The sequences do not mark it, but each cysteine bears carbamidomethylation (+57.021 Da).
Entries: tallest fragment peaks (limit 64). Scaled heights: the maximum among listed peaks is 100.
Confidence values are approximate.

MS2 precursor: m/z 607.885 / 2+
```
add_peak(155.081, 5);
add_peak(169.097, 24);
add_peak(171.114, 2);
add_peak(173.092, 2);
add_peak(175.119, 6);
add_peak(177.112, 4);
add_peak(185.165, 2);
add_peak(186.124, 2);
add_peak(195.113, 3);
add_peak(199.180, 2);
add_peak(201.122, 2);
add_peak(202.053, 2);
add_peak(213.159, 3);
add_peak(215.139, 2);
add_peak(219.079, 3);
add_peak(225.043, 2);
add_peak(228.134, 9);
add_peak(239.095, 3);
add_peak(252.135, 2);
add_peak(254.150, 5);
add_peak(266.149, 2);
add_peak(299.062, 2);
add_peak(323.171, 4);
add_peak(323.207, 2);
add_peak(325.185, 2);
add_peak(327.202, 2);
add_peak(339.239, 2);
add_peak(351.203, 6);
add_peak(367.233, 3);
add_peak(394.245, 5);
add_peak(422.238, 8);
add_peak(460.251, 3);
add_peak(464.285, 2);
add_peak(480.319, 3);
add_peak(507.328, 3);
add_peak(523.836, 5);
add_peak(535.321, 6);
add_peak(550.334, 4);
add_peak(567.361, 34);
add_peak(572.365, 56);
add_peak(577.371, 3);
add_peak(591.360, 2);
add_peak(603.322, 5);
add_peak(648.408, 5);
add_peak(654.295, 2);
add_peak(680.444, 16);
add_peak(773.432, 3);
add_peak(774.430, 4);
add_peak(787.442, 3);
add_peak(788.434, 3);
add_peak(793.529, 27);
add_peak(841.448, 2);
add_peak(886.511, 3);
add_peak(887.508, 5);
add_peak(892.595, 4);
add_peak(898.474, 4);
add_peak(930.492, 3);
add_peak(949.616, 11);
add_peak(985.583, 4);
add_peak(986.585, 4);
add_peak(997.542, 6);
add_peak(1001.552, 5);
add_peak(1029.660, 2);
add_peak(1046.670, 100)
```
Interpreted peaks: y1 175.119, y5 567.361, y6 680.444, y7 793.529, y8 892.595, y9 949.616, y10 1046.670, y10++ 523.836, y11++ 572.365, b2 169.097, b3 266.149, b4 323.171, b5 422.238, b6 535.321, b7 648.408, y5-NH3 550.334, a5 394.245, a6 507.328, int. PG 155.081, int. VI-CO 185.165, int. PP 195.113, int. VI 213.159, int. PPG 252.135, int. PGV 254.150, int. PPGV 351.203, int. PGVI 367.233, int. PPGVI 464.285, int. PGVIL 480.319, int. PPGVIL 577.371
Proposed sequence: APPGVILPPVVR [very strong, 99%]
Formula: C58H99N15O13 | Calculated monoisotopic mass: 1213.7547 Da | Intensity explained: 77% | Bond coverage: 8 of 11 | Source protein: Cation efflux system (AcrB/AcrD/AcrF family) (acrD1, O66916) | Location: 123-134 | Species: Aquifex aeolicus | Precursor neutral mass: 1213.755 Da | Order taken from the database: P8-V11

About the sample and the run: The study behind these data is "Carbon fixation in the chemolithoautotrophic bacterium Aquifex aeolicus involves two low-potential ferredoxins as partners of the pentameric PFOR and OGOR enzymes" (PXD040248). Sampled organism(s): Aquifex aeolicus. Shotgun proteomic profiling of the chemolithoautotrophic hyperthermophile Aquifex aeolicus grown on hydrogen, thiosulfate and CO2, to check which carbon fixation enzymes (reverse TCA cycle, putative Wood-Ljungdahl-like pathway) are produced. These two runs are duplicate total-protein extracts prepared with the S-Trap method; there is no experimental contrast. Recorded for this sample: strain: VF5; material: cells; medium: SME mineral medium with thiosulfate under H2/CO2; time: late exponential phase; extract: total protein extract (5% SDS), S-Trap digestion. The enzyme used for digestion was trypsin. Acquired on Q Exactive with HCD.